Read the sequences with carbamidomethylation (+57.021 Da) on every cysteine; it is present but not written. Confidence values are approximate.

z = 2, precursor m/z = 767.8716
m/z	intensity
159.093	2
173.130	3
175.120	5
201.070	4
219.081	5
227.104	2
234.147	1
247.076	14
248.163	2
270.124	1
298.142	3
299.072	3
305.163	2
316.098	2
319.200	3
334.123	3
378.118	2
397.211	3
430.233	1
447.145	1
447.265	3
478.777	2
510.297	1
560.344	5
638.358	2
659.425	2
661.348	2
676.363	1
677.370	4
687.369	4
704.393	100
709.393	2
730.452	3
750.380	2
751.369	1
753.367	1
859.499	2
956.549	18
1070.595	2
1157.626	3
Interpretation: MDMSNPEAVLQATK
Assignment confidence: 0.99
Close rivals: n/a
PTMs: none; Molecular formula: C63H107N17O23S2; Monoisotopic mass: 1533.7167 Da; Mass error: +7.8 ppm; Bond coverage: 9 of 13; Protein match: LDLR chaperone boca (101745690, A0A8R2AQU8); Residues: 74-87; Taxon: Bombyx mori; Neutral mass: 1533.729 Da; Residues whose order the peaks leave open: M1-D2, A8-V9, L10-Q11, T13-K14
Matched peaks: {"248.163": "y2", "319.200": "y3", "560.344": "y5", "730.452": "y7", "859.499": "y8", "956.549": "y9", "478.777": "y9++", "1070.595": "y10", "1157.626": "y11", "247.076": "b2", "378.118": "b3", "430.233": "y4-NH3", "447.145": "b4-H2O", "219.081": "a2", "298.142": "internal PEA", "397.211": "internal PEAV", "510.297": "internal PEAVL", "638.358": "internal PEAVLQ"}

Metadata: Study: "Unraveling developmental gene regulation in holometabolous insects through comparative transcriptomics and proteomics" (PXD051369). In terms of species, the sample is from Bombyx mori. The sample: material: whole animal; time: egg, freshly laid (white); stage: egg. The protease used was trypsin. MS/MS on Orbitrap Exploris 480, fragmentation by HCD.